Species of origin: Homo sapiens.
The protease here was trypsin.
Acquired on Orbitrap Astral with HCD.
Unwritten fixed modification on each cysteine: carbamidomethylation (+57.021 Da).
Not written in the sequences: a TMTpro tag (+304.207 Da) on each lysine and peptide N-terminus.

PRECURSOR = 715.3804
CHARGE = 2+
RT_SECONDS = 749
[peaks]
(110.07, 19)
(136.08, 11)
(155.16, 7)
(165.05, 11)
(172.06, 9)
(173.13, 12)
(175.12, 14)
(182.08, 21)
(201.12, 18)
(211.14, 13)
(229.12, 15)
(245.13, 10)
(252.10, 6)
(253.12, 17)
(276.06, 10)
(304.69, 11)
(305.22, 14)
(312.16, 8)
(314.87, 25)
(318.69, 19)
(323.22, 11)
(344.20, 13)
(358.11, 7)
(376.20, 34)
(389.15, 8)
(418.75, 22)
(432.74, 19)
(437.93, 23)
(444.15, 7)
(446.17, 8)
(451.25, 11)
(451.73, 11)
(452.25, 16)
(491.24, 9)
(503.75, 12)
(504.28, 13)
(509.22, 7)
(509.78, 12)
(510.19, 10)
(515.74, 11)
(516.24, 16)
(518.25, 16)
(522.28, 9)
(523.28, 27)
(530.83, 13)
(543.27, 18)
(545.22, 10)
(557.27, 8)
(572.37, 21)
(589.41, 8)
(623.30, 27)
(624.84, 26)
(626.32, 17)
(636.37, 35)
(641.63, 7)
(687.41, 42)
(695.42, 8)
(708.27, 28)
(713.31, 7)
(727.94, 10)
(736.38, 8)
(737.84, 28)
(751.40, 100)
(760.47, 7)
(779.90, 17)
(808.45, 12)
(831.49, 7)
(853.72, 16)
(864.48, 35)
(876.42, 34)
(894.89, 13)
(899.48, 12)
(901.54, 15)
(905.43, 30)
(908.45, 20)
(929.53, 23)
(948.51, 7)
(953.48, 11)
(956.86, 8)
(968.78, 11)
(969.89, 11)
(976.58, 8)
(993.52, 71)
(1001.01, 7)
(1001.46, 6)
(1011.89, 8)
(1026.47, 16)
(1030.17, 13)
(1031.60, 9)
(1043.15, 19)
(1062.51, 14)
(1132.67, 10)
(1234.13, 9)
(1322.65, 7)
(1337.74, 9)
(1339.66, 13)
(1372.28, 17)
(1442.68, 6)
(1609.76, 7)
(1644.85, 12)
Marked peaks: 751.40 [b4], 993.52 [b6], 864.48 [b5], 636.37 [b3], 523.28 [b2], 182.08 [y1], 572.37 [b3-CH4SO], 253.12 [y2], 452.25 [b1], 136.08 [Imm-Y]
Peptide: M[Oxidation]ALDIEIAAY, 99%
Calculated mass: 1428.7495 Da; Precursor mass error: -2.3 ppm; Intensity explained: 23%; Bonds covered: 8 of 9; Observed mass: 1428.746 Da; Specificity: one end was not made by the enzyme; Order not shown by the fragments: I7-A8